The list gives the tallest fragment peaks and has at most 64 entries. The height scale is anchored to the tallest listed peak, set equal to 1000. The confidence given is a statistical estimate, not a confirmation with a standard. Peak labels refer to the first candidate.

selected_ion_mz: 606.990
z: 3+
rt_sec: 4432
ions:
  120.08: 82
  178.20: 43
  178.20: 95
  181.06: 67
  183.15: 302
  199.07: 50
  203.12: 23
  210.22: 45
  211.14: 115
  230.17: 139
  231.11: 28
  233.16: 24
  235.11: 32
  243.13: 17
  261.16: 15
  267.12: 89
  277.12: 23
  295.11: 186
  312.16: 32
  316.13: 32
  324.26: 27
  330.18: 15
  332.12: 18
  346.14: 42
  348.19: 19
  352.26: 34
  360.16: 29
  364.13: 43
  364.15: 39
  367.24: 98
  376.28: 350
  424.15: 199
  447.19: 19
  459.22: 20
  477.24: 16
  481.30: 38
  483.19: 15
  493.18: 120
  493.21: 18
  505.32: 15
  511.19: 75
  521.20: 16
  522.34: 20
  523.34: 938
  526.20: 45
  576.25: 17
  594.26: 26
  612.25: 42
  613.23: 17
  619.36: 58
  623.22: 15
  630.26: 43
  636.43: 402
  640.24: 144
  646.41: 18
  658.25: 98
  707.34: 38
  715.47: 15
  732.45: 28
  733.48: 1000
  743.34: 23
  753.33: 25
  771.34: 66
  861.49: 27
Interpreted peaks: 376.28 y(1)+ +K(+229.16); 523.34 y(2)+ +F; 636.43 y(3)+ +L; 733.48 y(4)+ +P; 367.24 y(4)++; 295.11 b(2)+ +M(+15.99)F; 424.15 b(3)+ +E; 511.19 b(4)+ +S; 658.25 b(5)+ +F; 771.34 b(6)+ +I; 715.47 y(4)-H2O+; 231.11 b(2)-CH4SO+; 360.16 b(3)-CH4SO+; 447.19 b(4)-CH4SO+; 493.18 b(4)-H2O+; 594.26 b(5)-CH4SO+; 640.24 b(5)-H2O+; 707.34 b(6)-CH4SO+; 753.33 b(6)-H2O+; 267.12 a(2)+; 483.19 a(4)+; 630.26 a(5)+; 743.34 a(6)+; 183.15 internal-PL-CO; 211.14 internal-PL; 233.16 internal-FI-CO; 235.11 internal-SF; 243.13 internal-IE; 261.16 internal-FI; 277.12 internal-FE; 330.18 internal-SFI-H2O; 346.14 internal-FES-H2O; 348.19 internal-SFI; 364.15 internal-FES; 477.24 internal-ESFI; 120.08 F immonium; 230.17 cleaved tag
Rank 1: M(+15.99)FESFIESVPLFK(+229.16)
Conf.: 0.99
Mods: oxidation on M1 and a TMT 6/10/11-plex tag on K13 | Formula: C84[13C]4H132N15[15N]O23S | Theoretical neutral mass: 1817.9477 Da | Bonds covered: 9 of 12 | From protein: cAMP-dependent protein kinase type II-alpha regulatory subunit (Prkar2a, P12367) | Location: 248-260

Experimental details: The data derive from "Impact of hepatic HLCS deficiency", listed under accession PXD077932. Source species: Mus musculus. Sample conditions: run type: fraction series; material: liver; genotype: Hlcs floxed; time: 24 h fasted; tmt mix: eGFP-injected control and iCre-injected Hlcs liver knockout; fraction: 7. The digestion used trypsin. Fragmentation by HCD; spectra measured on Orbitrap Fusion Lumos.